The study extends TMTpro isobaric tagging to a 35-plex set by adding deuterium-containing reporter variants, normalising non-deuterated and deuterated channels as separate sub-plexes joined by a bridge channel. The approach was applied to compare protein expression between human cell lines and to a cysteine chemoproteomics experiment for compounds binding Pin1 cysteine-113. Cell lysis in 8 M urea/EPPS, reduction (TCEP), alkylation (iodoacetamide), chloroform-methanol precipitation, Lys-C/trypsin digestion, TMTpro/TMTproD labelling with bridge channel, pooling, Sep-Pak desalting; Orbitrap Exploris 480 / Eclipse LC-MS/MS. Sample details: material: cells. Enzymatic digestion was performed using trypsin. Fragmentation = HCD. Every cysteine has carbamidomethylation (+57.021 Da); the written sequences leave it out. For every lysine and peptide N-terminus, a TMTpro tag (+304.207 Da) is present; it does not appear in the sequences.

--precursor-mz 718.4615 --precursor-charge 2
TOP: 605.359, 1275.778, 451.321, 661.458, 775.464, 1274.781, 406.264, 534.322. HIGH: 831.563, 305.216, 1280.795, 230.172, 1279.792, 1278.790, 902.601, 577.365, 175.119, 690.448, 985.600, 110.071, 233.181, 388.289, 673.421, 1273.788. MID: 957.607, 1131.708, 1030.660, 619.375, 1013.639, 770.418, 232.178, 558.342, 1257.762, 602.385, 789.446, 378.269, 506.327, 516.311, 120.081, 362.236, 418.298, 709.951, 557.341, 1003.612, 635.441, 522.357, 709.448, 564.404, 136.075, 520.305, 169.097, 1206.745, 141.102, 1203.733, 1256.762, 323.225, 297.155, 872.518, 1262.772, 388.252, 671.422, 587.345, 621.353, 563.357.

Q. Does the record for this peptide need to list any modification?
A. No.

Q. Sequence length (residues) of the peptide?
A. Length: 8 residues.

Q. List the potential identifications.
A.
#1 TQALGPLK (almost certain, 98%)

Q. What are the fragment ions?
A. 305.216: intact tag, 378.269: a1, 406.264: b1, 451.321: y1, 506.327: a2, 516.311: b2-18, 534.322: b2, 564.404: y2, 577.365: a3, 587.345: b3-18, 605.359: b3, 661.458: y3, 709.951: precursor-17^2+, 775.464: b5, 831.563: y5, 872.518: b6, 902.601: y6, 957.607: a7, 985.600: b7, 1013.639: y7-17, 1030.660: y7

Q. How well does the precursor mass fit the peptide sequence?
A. m/z (calc) = 718.4600; error = +2.0 ppm.

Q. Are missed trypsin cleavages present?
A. No missed sites.